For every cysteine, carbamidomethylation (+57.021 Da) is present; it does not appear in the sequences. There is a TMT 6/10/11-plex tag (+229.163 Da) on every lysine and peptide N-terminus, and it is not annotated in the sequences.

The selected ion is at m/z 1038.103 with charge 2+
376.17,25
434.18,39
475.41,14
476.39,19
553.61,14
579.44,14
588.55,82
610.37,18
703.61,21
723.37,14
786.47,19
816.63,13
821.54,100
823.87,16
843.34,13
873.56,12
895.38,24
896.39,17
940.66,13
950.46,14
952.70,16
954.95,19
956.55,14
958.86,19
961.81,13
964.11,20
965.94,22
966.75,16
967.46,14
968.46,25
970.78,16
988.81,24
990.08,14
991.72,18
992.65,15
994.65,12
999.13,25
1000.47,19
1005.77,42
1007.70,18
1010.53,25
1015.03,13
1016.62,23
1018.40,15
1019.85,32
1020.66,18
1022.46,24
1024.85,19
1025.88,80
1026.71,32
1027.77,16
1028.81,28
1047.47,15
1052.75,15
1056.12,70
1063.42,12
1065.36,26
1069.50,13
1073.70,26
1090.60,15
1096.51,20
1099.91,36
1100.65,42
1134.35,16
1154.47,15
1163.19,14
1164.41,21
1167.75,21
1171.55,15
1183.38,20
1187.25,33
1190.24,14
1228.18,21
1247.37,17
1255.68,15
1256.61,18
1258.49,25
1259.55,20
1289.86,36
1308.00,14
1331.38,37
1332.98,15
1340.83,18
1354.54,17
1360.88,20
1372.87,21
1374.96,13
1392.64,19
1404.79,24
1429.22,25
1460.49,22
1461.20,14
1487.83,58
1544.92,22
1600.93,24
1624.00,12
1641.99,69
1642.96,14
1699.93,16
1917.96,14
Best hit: GFPPSASLCLLDLVK
Estimated confidence: 99%
PTMs: only the fixed ones
Formula: C90[13C]8H161N19[15N]2O25S
Theoretical neutral mass: 2074.1902 Da
Protein match: DNA-dependent protein kinase catalytic subunit (PRKDC, P78527)
Protein positions: 1156-1170
Taxon: Homo sapiens
Neutral mass: 2074.191 Da
Order not shown by the fragments: G1-F2, P4-S5, L8-L10
Fragment matches: 376.17 is y(1), 434.18 is b(2), 475.41 is y(2), 588.55 is y(3), 610.37 is b(4)-H2O, 703.61 is y(4), 786.47 is b(6), 816.63 is y(5), 821.54 is y(13)²⁺, 873.56 is b(7), 1289.86 is y(9), 1360.88 is y(10), 1372.87 is b(11), 1487.83 is b(12), 1544.92 is y(12), 1600.93 is b(13), 1624.00 is y(13)-H2O, 1641.99 is y(13), 1642.96 is y(13)+i, 1699.93 is b(14)

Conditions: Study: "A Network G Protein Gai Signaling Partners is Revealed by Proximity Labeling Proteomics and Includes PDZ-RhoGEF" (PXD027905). The sample material stems from Homo sapiens. The enzyme used for digestion was trypsin. Acquired on Orbitrap Fusion with CID. MS2 resolution: low (0.5 m/z tolerance).